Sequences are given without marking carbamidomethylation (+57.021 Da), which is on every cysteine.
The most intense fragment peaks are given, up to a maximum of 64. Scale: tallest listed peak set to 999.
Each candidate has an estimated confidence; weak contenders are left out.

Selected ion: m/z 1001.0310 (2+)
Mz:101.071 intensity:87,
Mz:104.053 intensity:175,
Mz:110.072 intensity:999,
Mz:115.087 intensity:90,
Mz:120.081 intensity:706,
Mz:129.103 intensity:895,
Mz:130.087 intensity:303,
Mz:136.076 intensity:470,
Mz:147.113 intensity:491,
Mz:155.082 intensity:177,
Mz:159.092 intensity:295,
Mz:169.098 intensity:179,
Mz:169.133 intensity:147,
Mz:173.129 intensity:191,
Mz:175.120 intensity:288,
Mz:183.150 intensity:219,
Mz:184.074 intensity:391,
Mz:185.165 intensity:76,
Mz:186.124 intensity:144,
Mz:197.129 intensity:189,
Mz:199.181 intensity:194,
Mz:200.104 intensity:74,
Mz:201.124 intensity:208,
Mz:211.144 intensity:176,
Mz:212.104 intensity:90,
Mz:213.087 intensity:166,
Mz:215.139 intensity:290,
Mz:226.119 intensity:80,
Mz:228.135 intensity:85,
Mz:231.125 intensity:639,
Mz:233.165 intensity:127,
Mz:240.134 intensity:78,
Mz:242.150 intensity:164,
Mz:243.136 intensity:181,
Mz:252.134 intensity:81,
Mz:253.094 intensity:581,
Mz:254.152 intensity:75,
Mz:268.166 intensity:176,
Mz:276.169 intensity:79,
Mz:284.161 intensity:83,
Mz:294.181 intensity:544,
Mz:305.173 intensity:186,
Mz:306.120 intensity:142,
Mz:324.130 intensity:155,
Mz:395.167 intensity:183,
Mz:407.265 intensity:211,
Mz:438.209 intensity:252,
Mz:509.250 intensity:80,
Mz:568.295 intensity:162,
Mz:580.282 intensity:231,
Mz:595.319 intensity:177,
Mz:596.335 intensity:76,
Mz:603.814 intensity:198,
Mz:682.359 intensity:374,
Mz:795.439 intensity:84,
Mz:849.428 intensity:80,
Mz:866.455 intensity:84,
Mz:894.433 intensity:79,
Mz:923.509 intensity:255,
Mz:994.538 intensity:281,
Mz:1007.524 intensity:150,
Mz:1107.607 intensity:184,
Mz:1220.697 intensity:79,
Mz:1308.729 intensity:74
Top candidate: GKHDAANSILAGALSGMLFK (prob. 99%)
PTMs: none | Chemical formula: C88H145N25O26S | Calculated mass: 2000.0513 Da | Error: -1.9 ppm | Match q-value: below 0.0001 | Organism: Neurospora crassa
Interpreted peaks:
147.11: y1
294.18: y2
407.27: y3
595.32: y5
682.36: y6
795.44: y7
923.51: y9
994.54: y10
1107.61: y11
1220.70: y12
186.12: b2
438.21: b4
509.25: b5
580.28: b6
894.43: b9
1007.52: b10
568.30: b12^2
603.81: b13^2
129.10: y1-18
130.09: y1-17
276.17: y2-18
169.10: b2-17
305.17: b3-18
173.13: SI-28 internal
200.10: AGA internal
201.12: SI internal
242.15: LAG internal
253.09: HD internal
324.13: HDA internal
395.17: HDAA internal
104.05: immonium M
110.07: immonium H
120.08: immonium F

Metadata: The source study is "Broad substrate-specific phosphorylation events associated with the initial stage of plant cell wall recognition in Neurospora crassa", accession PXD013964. Source species: Neurospora crassa. Conditions of this sample: strain: FGSC 2489; genotype: wild type; medium: Vogel's salts, pre-grown on 2% sucrose; treatment: D-galacturonic acid + L-rhamnose; dose: 1 mM each; time: 2 minute. Protein digestion was performed with trypsin. Measurements were performed with Q Exactive as the instrument.